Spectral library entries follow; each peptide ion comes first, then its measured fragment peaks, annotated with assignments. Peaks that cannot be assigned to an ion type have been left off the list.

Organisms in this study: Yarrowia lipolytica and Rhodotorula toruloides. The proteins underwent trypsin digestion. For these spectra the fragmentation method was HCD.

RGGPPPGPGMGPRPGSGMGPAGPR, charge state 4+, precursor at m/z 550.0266
(155.081, 6) [internal GP]
(175.119, 4) [y1]
(184.604, 5) [b4(2+)]
(233.131, 11) [b5(2+)]
(249.144, 10) [y5(2+)]
(271.151, 57) [b3]
(281.658, 6) [b6(2+)]
(310.169, 10) [b7(2+)]
(329.192, 6) [y3]
(368.204, 38) [b4]
(387.206, 10) [b9(2+)]
(400.232, 7) [y4]
(497.284, 11) [y5]
(526.926, 72) [y17(3+)]
(545.525, 30) [p-18(4+)]
(545.777, 13) [p-18(4+) iso1]
(554.303, 12) [y6]
(578.282, 6) [y19(3+)]
(591.337, 9) [a7]
(610.630, 8) [y20(3+)]
(618.818, 25) [y13(2+)]
(619.330, 76) [b7]
(647.328, 48) [y14(2+)]
(712.849, 32) [y15(2+)]
(741.359, 69) [y16(2+)]
(756.876, 19) [b17(2+)]
(773.404, 15) [b9]
(789.885, 67) [y17(2+)]
(818.396, 100) [y18(2+)]
(822.396, 12) [b18(2+)]
(850.908, 18) [b19(2+)]
(866.920, 79) [y19(2+)]
Reliability: very strong